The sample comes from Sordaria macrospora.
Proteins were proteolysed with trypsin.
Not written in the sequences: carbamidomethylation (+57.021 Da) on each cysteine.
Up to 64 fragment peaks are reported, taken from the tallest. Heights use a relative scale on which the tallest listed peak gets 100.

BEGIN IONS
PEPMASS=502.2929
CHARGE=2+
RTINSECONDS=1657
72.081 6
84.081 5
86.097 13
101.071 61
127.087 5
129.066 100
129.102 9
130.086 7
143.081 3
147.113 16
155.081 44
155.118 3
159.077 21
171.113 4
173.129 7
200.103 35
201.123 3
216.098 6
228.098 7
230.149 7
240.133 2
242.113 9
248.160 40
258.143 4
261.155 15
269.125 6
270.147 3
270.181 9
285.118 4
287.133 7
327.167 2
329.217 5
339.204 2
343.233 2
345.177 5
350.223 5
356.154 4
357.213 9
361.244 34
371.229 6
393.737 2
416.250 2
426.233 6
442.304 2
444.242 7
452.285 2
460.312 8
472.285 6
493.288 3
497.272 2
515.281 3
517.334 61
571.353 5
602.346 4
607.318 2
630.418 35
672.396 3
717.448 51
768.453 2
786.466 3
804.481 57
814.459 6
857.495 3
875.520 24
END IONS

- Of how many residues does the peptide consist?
  11 amino acid residues.

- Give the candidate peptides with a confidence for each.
  GAASSLGVITK
Assignment confidence: 99%

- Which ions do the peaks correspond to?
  {"147.113": "y1", "248.160": "y2", "361.244": "y3", "460.312": "y4", "517.334": "y5", "630.418": "y6", "717.448": "y7", "804.481": "y8", "875.520": "y9", "129.066": "b2", "200.103": "b3", "287.133": "b4", "129.102": "y1-H2O", "130.086": "y1-NH3", "230.149": "y2-H2O", "343.233": "y3-H2O", "442.304": "y4-H2O", "350.223": "y7-H2O^2", "786.466": "y8-H2O", "393.737": "y8-H2O^2", "269.125": "b4-H2O", "356.154": "b5-H2O", "101.071": "a2", "493.288": "precursor-H2O^2", "143.081": "int. AA", "159.077": "int. AS", "171.113": "int. LG", "173.129": "int. SL-CO", "201.123": "int. SL", "240.133": "int. SLG-H2O", "258.143": "int. SLG", "270.181": "int. LGV", "345.177": "int. SSLG", "357.213": "int. SLGV", "371.229": "int. GVIT", "72.081": "immonium V", "84.081": "immonium K-NH3", "86.097": "immonium L/I"}

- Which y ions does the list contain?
  y1, y2, y3, y4, y5, y6, y7, y8 and y9.

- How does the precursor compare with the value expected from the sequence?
  Compared with the calculated m/z (502.2928), the error amounts to +0.3 ppm.